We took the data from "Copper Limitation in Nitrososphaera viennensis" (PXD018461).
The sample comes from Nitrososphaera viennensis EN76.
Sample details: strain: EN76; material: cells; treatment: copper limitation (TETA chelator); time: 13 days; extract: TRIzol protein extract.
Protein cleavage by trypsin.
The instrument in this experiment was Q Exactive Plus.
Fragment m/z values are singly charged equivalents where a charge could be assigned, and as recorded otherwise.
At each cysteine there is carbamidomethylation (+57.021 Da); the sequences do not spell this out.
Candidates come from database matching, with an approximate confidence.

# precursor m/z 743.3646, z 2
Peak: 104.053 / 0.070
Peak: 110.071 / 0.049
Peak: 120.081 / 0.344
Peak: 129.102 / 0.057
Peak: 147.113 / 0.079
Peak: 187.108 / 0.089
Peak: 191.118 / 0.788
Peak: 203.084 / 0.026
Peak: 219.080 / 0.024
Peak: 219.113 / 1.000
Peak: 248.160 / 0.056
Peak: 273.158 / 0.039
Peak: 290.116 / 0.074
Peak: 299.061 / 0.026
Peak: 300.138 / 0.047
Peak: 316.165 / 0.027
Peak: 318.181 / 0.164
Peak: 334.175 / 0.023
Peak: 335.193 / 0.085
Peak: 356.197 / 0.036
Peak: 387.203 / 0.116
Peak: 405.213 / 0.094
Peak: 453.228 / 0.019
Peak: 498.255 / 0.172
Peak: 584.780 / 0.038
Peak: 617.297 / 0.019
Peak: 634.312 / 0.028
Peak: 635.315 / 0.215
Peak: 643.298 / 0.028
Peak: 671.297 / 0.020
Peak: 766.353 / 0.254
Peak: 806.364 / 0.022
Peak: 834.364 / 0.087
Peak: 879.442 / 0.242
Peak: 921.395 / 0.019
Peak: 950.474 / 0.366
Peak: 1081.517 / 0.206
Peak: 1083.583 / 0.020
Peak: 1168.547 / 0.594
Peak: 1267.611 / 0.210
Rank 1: AFVSMALMHYSTK
Reliability: secure, 99%
Could also be: none found
PTMs: none
Formula: C67H104N16O18S2
Calculated monoisotopic mass: 1484.7156 Da
Backbone bonds with an ion: 11 of 12
Source protein: Nucleotidyl-transferase (NVIE_006800, A0A060HHV8)
Protein positions: 127-139
Taxon: Nitrososphaera viennensis
Residues the ladder does not order: A1-F2
Matched peaks: 219.113 is b2 | 191.118 is a2 | 1168.547 is y10 | 950.474 is y8 | 120.081 is imm F | 766.353 is y6 | 879.442 is y7 | 635.315 is y5 | 1267.611 is y11 | 1081.517 is y9 | 498.255 is y4 | 318.181 is b3 | 387.203 is b4-H2O | 405.213 is b4 | 187.108 is int(VS) | 335.193 is y3 | 147.113 is y1 | 290.116 is int(SMA) | 104.053 is imm M | 129.102 is y1-H2O | 248.160 is y2 | 110.071 is imm H | 584.780 is y10²⁺ | 634.312 is y11²⁺ | 316.165 is int(FVS-H2O) | 203.084 is int(MA) | 219.080 is int(SM) | 334.175 is int(FVS) | 453.228 is int(ALMH)